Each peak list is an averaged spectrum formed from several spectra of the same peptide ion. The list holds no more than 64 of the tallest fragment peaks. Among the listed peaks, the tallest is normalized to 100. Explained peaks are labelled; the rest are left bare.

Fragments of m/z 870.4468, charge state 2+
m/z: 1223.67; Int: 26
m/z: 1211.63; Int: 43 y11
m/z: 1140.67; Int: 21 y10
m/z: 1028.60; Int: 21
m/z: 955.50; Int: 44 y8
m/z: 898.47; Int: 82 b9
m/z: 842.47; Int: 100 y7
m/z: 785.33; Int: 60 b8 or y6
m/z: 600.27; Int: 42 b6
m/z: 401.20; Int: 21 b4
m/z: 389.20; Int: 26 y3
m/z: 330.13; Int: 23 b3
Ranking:
- Q[-17.0265]FAAQANAIGPWIQNK, near certain, 99%
Molecular formula: C80H118N22O22
Backbone bonds with an ion: 7 of 15
Residues whose order the peaks leave open: Q1-A3, N7-A8, G10-I13, Q14-K16

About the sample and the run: In terms of species, the sample is from Rattus norvegicus. Note that fragmentation was by CID. Fragments were measured at unit resolution, so match them within 0.5 m/z.